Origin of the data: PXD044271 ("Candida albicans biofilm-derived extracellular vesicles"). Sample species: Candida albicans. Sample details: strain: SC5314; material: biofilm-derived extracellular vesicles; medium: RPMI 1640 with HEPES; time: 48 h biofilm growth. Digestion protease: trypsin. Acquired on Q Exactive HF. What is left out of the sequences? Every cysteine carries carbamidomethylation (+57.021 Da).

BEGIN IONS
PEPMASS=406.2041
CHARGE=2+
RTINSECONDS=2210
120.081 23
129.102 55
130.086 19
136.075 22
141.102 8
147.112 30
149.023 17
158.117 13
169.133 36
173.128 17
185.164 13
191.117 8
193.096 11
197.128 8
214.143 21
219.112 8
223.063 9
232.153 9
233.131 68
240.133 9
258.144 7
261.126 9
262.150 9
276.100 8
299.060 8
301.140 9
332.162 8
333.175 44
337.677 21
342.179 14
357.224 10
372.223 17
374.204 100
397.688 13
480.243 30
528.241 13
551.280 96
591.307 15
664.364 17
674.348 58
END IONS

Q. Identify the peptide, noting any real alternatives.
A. M[Oxidation]IAFGEK (confident, 99%)

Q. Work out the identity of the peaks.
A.
m/z 120.081: immonium F
m/z 129.102: y1-18
m/z 130.086: y1-17
m/z 147.112: y1
m/z 191.117: AF-28 internal
m/z 197.128: b2-64
m/z 219.112: AF internal
m/z 233.131: a2
m/z 258.144: y2-18
m/z 261.126: b2
m/z 332.162: b3
m/z 333.175: y3
m/z 374.204: p-64^2
m/z 397.688: p-17^2
m/z 480.243: y4
m/z 551.280: y5
m/z 664.364: y6